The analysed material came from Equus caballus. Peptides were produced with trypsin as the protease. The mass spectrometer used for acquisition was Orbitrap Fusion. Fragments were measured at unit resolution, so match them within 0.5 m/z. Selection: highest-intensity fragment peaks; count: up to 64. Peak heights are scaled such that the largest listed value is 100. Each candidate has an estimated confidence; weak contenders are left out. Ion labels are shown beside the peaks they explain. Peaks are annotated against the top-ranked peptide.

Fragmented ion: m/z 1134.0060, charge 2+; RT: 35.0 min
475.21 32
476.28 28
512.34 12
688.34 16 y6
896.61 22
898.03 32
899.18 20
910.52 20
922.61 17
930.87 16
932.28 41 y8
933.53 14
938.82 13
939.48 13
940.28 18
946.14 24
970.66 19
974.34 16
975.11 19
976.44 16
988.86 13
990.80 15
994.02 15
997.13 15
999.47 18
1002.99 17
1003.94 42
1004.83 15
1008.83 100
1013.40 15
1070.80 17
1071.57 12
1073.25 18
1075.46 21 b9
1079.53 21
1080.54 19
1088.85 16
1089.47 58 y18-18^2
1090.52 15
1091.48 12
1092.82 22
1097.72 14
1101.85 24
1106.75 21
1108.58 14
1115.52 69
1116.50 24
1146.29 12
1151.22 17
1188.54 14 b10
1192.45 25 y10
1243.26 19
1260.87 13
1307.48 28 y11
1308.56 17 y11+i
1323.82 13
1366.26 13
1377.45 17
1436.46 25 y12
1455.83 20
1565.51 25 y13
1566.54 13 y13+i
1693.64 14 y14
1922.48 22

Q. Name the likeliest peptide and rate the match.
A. AM(+15.99)ELLQEEDLM(+15.99)DEDDIAVR (confidence 0.99)